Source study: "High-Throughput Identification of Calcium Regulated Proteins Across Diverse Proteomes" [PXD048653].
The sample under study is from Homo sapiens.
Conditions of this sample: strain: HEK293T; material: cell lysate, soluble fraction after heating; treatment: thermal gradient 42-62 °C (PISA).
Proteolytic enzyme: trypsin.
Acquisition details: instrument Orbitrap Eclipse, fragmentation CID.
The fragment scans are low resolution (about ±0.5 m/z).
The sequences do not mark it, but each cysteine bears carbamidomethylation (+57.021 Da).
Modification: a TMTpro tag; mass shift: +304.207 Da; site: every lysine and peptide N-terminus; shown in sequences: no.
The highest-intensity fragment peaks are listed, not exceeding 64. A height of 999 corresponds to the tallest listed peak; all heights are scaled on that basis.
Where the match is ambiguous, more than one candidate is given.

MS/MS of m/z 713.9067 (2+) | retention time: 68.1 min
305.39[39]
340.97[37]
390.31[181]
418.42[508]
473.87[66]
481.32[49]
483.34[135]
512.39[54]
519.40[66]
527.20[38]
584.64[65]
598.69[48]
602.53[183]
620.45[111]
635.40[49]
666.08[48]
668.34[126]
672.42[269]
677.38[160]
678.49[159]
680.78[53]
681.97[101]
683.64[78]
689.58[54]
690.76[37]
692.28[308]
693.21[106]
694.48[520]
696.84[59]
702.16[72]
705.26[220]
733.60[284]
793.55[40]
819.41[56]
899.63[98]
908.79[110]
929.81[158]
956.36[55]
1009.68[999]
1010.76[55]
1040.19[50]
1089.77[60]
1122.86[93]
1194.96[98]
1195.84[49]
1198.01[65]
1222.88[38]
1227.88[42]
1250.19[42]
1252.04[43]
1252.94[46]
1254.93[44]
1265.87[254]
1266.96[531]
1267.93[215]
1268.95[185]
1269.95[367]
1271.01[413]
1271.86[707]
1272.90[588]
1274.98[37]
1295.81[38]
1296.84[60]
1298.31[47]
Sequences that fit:
  ITTIPVCYR	0.99
Chemical formula: C58[13C]7H108N14[15N]2O17S; Calculated mass: 1425.7975 Da; Cleavages seen: 7 of 8; Protein: DISP complex protein LRCH3 (LRCH3, Q96II8); Neutral mass: 1425.799 Da; Order not fixed by the main ion series: P5-V6
Fragment assignments: 390.31 a1; 418.42 b1; 481.32 y3-NH3; 519.40 b2; 602.53 b3-H2O; 620.45 b3; 677.38 y5-NH3; 694.48 y5; 705.26 precursor-H2O^2+; 733.60 b4; 908.79 y7; 929.81 b6; 1009.68 y8; 1010.76 y8 isotope; 1089.77 b7; 1252.94 b8